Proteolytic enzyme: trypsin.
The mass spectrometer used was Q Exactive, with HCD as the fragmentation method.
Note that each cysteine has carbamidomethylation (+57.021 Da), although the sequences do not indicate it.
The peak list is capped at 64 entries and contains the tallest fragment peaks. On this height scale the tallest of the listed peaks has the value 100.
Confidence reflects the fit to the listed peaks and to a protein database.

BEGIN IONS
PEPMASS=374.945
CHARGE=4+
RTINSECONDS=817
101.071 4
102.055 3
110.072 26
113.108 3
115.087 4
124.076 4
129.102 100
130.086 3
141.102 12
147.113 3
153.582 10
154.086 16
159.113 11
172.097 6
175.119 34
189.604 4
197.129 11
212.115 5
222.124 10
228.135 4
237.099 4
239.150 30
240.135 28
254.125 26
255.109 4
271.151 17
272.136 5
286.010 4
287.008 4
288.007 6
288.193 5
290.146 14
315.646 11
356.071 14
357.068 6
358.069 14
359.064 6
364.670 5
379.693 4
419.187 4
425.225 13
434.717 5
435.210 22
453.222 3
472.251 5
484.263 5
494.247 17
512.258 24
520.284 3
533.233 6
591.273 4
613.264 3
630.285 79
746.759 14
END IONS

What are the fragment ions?
* 175.119 = y1
* 290.146 = y2
* 419.187 = y3
* 533.233 = y4
* 630.285 = y5
* 315.646 = y5 2+
* 379.693 = y6 2+
* 271.151 = b2
* 425.225 = b4
* 512.258 = b5
* 272.136 = y2-H2O
* 613.264 = y5-NH3
* 434.717 = y7-H2O 2+
* 435.210 = y7-NH3 2+
* 254.125 = b2-NH3
* 494.247 = b5-H2O
* 484.263 = a5
* 228.135 = int VQ
* 101.071 = imm Q
* 102.055 = imm E

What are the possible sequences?
NRPGSVQKPNEDR
Reliability: 0.99
Also possible: none in contention

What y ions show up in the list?
y1, y2, y3, y4, y5 and y6.